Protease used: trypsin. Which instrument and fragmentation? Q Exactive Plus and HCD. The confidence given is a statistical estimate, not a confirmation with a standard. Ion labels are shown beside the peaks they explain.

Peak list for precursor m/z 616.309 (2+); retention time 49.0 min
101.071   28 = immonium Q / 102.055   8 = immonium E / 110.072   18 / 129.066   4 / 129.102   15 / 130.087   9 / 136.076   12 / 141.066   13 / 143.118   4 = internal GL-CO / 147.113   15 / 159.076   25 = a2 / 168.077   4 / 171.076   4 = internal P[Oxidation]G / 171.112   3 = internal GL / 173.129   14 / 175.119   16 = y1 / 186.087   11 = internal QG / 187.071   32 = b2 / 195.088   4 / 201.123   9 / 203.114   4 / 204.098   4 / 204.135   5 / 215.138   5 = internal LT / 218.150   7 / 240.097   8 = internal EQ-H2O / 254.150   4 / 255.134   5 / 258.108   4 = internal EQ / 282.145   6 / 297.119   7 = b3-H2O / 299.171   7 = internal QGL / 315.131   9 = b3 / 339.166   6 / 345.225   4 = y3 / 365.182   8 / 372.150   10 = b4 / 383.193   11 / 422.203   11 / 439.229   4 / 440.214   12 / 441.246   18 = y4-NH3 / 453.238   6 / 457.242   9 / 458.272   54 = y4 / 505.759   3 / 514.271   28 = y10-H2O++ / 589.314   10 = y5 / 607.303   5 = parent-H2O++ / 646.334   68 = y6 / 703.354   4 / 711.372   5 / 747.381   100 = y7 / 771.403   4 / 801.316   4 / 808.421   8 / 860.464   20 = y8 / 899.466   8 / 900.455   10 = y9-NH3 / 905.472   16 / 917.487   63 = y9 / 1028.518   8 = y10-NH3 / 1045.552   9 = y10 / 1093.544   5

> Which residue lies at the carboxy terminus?
R = arginine.

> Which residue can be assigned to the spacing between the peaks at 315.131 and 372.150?
The gap equals 57.019 and corresponds to glycine (G), which has a residue mass of 57.021.

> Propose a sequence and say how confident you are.
GEQGLTGMP[Oxidation]GIR
Conf.: 98%
Alternative assignments: none

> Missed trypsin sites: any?
Count: 0.

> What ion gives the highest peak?
m/z 747.381 is labelled y7, which refers to the last 7 residues (TGMPGIR), charge 1+.

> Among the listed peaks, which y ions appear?
y1, y3, y4, y5, y6, y7, y8, y9 and y10.

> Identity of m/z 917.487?
m/z 917.487: y9, the last 9 residues (GLTGMPGIR), charge 1+.